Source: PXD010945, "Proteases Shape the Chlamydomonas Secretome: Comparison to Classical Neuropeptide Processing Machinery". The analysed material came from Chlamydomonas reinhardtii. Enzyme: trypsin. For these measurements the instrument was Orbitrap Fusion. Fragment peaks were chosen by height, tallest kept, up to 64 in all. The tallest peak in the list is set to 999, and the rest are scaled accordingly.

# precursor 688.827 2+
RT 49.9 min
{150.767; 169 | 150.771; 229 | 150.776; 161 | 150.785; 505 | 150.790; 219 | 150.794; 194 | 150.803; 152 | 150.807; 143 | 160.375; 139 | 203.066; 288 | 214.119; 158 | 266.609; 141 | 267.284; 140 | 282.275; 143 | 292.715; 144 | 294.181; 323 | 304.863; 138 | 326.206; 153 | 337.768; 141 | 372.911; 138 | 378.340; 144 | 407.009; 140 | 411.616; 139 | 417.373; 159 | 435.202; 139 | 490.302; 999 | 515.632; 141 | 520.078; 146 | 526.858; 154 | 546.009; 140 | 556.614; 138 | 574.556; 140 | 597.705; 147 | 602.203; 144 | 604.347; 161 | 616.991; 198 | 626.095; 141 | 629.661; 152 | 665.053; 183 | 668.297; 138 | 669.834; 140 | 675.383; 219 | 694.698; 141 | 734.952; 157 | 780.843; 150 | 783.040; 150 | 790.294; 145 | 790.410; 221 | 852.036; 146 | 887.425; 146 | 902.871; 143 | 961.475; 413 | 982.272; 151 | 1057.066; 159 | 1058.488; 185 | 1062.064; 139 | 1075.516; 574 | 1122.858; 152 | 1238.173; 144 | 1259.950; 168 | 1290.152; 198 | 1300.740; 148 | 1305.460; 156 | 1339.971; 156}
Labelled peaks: 294.181 [y2 +FK], 490.302 [y4 +PV], 604.347 [y5 +N], 675.383 [y6 +A], 790.410 [y7 +D], 961.475 [y9 +GN], 1075.516 [y10 +N], 203.066 [b2 +SD], 887.425 [y8-NH3], 1058.488 [y10-NH3]
Peptide call: SDVNGNDANPVFK (0.99)
Modifications: none
Chemical formula: C58H89N17O22
Calculated mass: 1375.6368 Da
Explained intensity: 29%
Protein's organism: Chlamydomonas reinhardtii
Order not shown by the fragments: S1-D2, G5-N6, P10-V11, F12-K13